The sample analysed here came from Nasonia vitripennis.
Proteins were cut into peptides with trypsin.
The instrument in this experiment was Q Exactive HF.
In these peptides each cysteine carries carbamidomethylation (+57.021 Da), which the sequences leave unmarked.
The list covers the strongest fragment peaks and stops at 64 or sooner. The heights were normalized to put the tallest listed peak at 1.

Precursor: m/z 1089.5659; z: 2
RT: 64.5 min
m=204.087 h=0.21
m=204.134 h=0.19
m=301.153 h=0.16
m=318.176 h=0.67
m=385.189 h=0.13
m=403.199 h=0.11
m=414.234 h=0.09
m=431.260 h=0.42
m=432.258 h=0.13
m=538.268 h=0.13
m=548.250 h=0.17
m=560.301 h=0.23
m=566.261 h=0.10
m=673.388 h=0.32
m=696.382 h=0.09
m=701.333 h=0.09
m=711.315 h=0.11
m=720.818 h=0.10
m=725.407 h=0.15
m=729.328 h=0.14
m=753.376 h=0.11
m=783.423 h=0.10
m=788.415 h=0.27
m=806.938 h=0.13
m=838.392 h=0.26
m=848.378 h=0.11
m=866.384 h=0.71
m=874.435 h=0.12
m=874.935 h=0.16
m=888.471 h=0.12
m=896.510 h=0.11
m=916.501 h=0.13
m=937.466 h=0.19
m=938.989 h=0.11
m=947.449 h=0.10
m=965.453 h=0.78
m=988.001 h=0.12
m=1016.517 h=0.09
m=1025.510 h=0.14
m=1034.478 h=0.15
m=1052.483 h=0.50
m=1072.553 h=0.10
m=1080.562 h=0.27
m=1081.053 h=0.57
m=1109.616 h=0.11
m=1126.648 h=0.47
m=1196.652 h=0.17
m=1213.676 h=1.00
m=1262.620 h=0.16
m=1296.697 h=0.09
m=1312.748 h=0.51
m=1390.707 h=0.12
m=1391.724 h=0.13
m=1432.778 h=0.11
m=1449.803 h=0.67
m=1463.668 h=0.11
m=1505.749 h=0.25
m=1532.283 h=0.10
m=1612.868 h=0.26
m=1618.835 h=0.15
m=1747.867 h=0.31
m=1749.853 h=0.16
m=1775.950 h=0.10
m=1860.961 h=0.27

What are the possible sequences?
* MGLTYYHVSPLKDLEINGK, secure

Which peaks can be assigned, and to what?
y11 = 1213.676, b8 = 965.453, b7 = 866.384, y3 = 318.176, y13 = 1449.803, precursor-NH3++ = 1081.053, y12 = 1312.748, b9 = 1052.483, y10 = 1126.648, y4 = 431.260, y6 = 673.388, b15 = 1747.867, y7 = 788.415, b16 = 1860.961, precursor-H2O++ = 1080.562, a7 = 838.392, y14 = 1612.868, b13 = 1505.749, y5 = 560.301, y2 = 204.134, y11-NH3 = 1196.652, b5-H2O = 548.250, y3-NH3 = 301.153, b11 = 1262.620, b15++ M+1 = 874.935, y13++ = 725.407, b14 = 1618.835, b9-H2O = 1034.478, b6 = 729.328, y8 = 916.501, b4-H2O = 385.189, y14++ = 806.938, a5 = 538.268, y15++ = 888.471, b15++ = 874.435, b12 = 1390.707, b17++ = 988.001, y16++ = 938.989, b6-H2O = 711.315, y13-NH3 = 1432.778, b4 = 403.199, y10-NH3 = 1109.616, b13++ = 753.376, b7-H2O = 848.378, b8-H2O = 947.449, b5 = 566.261, y15 = 1775.950, a6 = 701.333, b18++ = 1016.517, y4-NH3 = 414.234

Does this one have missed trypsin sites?
The count is 1, after K12.